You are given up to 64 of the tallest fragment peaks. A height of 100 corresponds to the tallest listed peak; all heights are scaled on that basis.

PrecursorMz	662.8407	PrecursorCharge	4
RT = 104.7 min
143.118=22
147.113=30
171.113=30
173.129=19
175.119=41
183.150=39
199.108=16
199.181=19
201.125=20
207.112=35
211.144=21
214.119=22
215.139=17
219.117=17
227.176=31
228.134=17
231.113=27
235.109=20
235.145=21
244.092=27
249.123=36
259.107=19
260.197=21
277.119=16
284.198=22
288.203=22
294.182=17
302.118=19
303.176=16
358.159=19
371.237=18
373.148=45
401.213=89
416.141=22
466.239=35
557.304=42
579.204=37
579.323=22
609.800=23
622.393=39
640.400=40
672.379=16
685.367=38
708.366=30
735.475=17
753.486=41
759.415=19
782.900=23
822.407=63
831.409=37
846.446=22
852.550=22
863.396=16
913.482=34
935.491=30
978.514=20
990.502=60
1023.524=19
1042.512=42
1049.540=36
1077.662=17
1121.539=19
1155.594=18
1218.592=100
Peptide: VKTPTLIVYGDQDPMGSSSFQHLK, probability 90%
Modifications: none
Formula: C118H186N30O37S
Theoretical neutral mass: 2647.3316 Da
Precursor error: +0.8 ppm
Matched intensity: 28%
Bonds covered: 11 of 23
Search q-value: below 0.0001
Observed mass: 2647.334 Da
What each peak is: y1 147.11; b2-NH3 211.14; y2 260.20; internal-GDQD 416.14; y11++ 609.80; b6-H2O 622.39; b6 640.40; y5 672.38; b7-H2O 735.48; b7 753.49; y6 759.42; y7 846.45; b8 852.55; y9 990.50; y10 1121.54; y11 1218.59
Likely interfering peptide: EFNLNELYQR, 2+, precursor 663.33. Ions: y1 175.12; b2 277.12; y2 303.18; y3 466.24; y4 579.32; y5 708.37; y6 822.41; y7 935.49; y8 1049.54

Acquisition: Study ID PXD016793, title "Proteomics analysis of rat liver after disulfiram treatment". In terms of species, the sample is from Rattus norvegicus. Recorded for this sample: strain: Sprague-Dawley; material: liver; treatment: disulfiram; dose: 100 mg/kg body weight; medium: standard diet; time: 12 weeks. The proteins had been digested by trypsin. Acquisition: HCD on Q Exactive.